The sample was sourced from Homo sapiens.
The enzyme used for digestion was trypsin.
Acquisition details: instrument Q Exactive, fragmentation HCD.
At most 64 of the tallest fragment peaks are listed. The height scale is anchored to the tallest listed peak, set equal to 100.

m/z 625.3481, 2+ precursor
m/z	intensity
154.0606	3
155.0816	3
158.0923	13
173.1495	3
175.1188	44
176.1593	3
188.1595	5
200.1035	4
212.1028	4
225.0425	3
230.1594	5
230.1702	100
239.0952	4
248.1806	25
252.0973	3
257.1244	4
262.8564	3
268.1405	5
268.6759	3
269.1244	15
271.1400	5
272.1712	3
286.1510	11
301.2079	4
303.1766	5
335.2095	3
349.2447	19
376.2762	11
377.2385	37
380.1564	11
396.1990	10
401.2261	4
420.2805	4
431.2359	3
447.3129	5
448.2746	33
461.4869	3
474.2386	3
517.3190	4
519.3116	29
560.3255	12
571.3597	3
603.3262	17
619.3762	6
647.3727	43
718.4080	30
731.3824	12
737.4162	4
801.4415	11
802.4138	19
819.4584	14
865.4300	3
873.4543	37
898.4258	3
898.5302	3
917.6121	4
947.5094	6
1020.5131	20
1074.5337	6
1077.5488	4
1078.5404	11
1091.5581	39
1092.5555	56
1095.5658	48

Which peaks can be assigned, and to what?
y1-NH3 158.09, y1 175.12, internal AQ 200.10, whole tag 230.17, internal QQ 257.12, internal AAQ 271.14, y2-NH3 286.15, y2 303.18, a1 349.24, b1 377.24, a2 420.28, y3 431.24, b2 448.27, b3 519.31, y5 603.33, a4 619.38, b4 647.37, b5 718.41, y6 731.38, b6-H2O 801.44, y7 802.41, b6 819.46, y8 873.45, b7 947.51

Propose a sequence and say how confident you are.
[TMT6plex]-FAAQATQQR - 0.99

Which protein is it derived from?
Copine-2 (CPNE2, Q96FN4), residues 423 to 431.

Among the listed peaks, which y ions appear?
y1, y2, y3, y5, y6, y7 and y8.

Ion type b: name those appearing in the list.
b1, b2, b3, b4, b5, b6 and b7.